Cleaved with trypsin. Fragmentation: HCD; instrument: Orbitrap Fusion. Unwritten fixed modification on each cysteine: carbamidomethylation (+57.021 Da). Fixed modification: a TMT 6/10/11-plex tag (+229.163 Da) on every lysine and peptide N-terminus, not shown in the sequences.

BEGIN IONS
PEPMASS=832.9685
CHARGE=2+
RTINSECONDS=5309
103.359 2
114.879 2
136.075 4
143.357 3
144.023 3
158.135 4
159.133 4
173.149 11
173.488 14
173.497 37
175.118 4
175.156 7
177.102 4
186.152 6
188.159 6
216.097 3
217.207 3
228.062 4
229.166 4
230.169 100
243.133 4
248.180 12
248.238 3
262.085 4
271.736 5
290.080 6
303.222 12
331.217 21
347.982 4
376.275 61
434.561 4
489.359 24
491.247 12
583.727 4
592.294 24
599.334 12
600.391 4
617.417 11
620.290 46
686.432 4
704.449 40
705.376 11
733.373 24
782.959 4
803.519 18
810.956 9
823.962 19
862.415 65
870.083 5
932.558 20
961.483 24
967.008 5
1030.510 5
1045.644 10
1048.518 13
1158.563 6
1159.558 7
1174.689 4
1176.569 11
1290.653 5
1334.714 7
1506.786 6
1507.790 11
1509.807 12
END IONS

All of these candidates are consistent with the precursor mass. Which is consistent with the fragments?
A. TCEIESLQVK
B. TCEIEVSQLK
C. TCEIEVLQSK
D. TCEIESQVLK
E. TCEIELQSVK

B
Per candidate, the matched b and y ions number 11 for A, 17 for B, 13 for C, 13 for D and 11 for E.

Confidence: very high
Peak identities: {"int(SQ)": 216.097, "tag ion": 230.169, "int(EI)": 243.133, "int(CE-CO)": 262.085, "int(CE)": 290.080, "a1": 303.222, "b1": 331.217, "y1": 376.275, "y2": 489.359, "b2": 491.247, "a3": 592.294, "y3-NH3": 600.391, "y3": 617.417, "b3": 620.290, "y4-H2O": 686.432, "y4": 704.449, "a4": 705.376, "b4": 733.373, "y5": 803.519, "p-H2O(2+)": 823.962, "b5": 862.415, "y6": 932.558, "b6": 961.483, "b7-H2O": 1030.510, "y7": 1045.644, "b7": 1048.518, "b8-H2O": 1158.563, "b8-H2O iso1": 1159.558, "y8": 1174.689, "b8": 1176.569, "y9": 1334.714}